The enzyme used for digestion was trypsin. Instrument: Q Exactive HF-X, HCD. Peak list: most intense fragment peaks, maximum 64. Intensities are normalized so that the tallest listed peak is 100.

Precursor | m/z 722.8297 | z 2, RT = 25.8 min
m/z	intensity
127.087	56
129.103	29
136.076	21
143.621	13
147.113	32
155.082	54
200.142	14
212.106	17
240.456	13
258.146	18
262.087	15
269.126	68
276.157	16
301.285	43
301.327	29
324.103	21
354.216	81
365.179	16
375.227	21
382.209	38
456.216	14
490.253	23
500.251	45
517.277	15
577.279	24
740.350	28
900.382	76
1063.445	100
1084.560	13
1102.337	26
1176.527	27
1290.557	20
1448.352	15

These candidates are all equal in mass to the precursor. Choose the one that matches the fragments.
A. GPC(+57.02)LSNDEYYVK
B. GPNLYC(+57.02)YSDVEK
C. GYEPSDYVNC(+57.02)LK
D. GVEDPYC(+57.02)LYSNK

It is B, GPNLYC(+57.02)YSDVEK. Matched fragment ions of the b and y series: 3 for A, 12 for B, 2 for C and 1 for D.

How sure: 99%
Peak labels:
| m/z | ion |
|---|---|
| 147.113 | y1 +K |
| 276.157 | y2 +E |
| 375.227 | y3 +V |
| 490.253 | y4 +D |
| 577.279 | y5 +S |
| 740.350 | y6 +Y |
| 900.382 | y7 +C(+57.02) |
| 1063.445 | y8 +Y |
| 1176.527 | y9 +L |
| 155.082 | b2 +GP |
| 269.126 | b3 +N |
| 382.209 | b4 +L |
| 129.103 | y1-H2O |
| 258.146 | y2-H2O |
| 127.087 | a2 |
| 354.216 | a4 |
| 212.106 | int PN |
| 324.103 | int YC(+57.02) |
| 136.076 | imm(Y) |